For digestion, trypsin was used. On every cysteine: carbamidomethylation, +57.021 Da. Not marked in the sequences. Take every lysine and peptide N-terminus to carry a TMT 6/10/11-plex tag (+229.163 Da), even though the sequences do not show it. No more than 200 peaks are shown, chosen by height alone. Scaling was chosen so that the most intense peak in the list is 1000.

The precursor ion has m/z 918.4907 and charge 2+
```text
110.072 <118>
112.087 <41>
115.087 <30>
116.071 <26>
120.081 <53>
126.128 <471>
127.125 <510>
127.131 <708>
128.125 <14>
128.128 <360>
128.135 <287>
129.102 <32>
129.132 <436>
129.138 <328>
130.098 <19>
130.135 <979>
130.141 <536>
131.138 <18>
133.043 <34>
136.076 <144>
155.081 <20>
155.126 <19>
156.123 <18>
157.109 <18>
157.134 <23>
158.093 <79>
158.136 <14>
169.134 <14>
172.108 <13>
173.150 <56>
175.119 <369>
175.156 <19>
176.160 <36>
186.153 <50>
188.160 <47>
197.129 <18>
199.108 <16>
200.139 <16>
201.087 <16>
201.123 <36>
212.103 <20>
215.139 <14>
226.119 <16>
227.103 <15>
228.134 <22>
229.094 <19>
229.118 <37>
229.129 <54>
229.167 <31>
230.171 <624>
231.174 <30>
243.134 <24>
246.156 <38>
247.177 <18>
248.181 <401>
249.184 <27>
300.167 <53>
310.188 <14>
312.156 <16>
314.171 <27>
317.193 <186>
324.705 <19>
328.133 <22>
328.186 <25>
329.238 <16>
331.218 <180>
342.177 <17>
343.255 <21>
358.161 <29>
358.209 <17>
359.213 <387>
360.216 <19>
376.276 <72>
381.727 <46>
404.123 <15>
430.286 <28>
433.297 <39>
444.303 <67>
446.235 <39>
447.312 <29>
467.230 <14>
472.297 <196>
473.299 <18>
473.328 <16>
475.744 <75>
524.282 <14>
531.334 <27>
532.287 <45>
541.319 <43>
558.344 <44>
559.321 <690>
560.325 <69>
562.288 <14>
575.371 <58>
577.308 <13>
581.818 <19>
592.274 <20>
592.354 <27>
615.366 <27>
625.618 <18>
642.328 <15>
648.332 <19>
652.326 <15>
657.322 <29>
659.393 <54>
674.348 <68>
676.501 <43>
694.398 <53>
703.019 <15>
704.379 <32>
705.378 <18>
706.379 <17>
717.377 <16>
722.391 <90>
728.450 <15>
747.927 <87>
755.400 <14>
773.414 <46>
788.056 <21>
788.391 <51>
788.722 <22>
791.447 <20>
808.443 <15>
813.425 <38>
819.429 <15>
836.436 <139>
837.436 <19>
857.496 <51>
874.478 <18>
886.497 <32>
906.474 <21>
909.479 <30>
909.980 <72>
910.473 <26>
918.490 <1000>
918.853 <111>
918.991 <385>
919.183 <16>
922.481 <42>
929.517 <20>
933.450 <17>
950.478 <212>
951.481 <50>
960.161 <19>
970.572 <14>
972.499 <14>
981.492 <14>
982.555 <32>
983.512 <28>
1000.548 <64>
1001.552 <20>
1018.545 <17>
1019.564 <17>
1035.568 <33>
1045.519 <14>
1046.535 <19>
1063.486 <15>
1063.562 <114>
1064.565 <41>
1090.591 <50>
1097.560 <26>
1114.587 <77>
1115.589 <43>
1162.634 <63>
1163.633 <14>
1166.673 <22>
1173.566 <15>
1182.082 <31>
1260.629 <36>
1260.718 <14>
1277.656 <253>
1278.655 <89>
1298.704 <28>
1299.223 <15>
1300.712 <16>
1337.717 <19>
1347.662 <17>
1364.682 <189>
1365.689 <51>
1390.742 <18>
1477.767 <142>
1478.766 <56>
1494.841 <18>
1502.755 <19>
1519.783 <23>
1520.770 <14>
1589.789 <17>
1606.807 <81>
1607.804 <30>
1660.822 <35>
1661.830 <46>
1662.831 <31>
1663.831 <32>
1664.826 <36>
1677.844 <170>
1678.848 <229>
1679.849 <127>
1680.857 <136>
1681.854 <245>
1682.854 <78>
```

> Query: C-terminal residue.
R, that is, arginine.

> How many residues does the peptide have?
The peptide has 14 residues.

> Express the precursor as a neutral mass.
Taking the proton mass 1.00728 off the m/z and then multiplying by 2 gives 1834.967 Da.

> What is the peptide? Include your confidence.
ELSYNNLVDLEAAR
Assignment confidence: confident

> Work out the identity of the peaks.
175.119: y1
246.156: y2
317.193: y3
446.235: y4
674.348: y6
773.414: y7
886.497: y8
1000.548: y9
1114.587: y10
1364.682: y12
1477.767: y13
359.213: b1
472.297: b2
722.391: b4
836.436: b5
950.478: b6
1063.562: b7
1162.634: b8
1277.656: b9
1390.742: b10
1519.783: b11
157.109: y1-H2O
158.093: y1-NH3
229.129: y2-NH3
300.167: y3-NH3
657.322: y6-NH3
755.400: y7-H2O
983.512: y9-NH3
1097.560: y10-NH3
1347.662: y12-NH3
541.319: b3-H2O
704.379: b4-H2O
933.450: b6-NH3
1046.535: b7-NH3
1260.629: b9-NH3
1502.755: b11-NH3
331.218: a1
444.303: a2
531.334: a3
694.398: a4
808.443: a5
922.481: a6
1035.568: a7
909.479: precursor-H2O^2
909.980: precursor-NH3^2
918.490: precursor^2
200.139: internal NL-CO
201.087: internal EA
201.123: internal LS
215.139: internal LE-CO
228.134: internal NL
229.094: internal NN
229.118: internal DL
243.134: internal LE
314.171: internal LEA
328.186: internal LVD
342.177: internal NNL
358.161: internal DLE
112.087: Imm-R-NH3
136.076: Imm-Y
230.171: whole tag
126.128: tag reporter
127.125: tag reporter
127.131: tag reporter
128.125: tag reporter
128.128: tag reporter
128.135: tag reporter
129.132: tag reporter
129.138: tag reporter
130.135: tag reporter
130.141: tag reporter
131.138: tag reporter
231.174: whole tag 13C
360.216: b1 13C
473.299: b2 13C
705.378: b4-H2O 13C
706.379: b4-H2O 13C2
837.436: b5 13C
910.473: precursor-NH3^2 13C
918.991: precursor^2 13C
951.481: b6 13C
1001.552: y9 13C
1064.565: b7 13C
1115.589: y10 13C
1163.633: b8 13C
1278.655: b9 13C
1365.689: y12 13C
1478.766: y13 13C